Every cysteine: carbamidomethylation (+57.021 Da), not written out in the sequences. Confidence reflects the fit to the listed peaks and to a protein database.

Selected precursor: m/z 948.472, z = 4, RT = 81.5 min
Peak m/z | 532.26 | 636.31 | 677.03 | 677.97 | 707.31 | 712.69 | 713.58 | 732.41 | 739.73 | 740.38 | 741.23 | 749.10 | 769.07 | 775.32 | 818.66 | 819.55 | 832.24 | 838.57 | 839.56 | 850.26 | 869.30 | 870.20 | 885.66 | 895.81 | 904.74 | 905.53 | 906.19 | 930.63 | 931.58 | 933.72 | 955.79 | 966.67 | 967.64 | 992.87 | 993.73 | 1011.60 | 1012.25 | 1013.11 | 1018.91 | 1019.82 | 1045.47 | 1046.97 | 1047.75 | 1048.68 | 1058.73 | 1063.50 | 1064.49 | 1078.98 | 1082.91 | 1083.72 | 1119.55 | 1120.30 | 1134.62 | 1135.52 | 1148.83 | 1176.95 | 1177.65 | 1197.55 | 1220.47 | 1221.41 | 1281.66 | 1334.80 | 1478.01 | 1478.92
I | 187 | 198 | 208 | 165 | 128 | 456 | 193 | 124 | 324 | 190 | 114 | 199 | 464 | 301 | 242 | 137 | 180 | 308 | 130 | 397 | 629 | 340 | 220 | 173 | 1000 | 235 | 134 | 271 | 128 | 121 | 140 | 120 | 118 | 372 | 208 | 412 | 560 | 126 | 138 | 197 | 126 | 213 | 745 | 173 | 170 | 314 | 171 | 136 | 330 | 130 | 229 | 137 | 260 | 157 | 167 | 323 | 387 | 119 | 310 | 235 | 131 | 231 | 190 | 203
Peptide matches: {"MASLEGGSCAVAFASGMAAITATVLNLASAGDHIVSSPR": "90%"}
Mods: only the fixed ones
Molecular formula: C160H264N46O54S3
Calculated monoisotopic mass: 3789.8488 Da
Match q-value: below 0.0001
Observed mass: 3789.859 Da
Peak annotations:
y17^2 869.30
y15^2 769.07
y14^2 712.69
y20^2 1011.60
b21^2 992.87
y22^2 1082.91
y24^2 1176.95
b11 1063.50
y25^2 1220.47
b12 1134.62
y16^2 818.66
b19^2 885.66
y21^2 1046.97
b5 532.26
b11+i 1064.49
b12+i 1135.52
b23^2 1078.98
b13 1281.66
b11-H2O 1045.47

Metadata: Sample from Cutibacterium granulosum DSM 20700. Proteolysis: trypsin. Instrument: Orbitrap Fusion Lumos, CID. Fragment masses are of low resolution, good to about 0.5 m/z.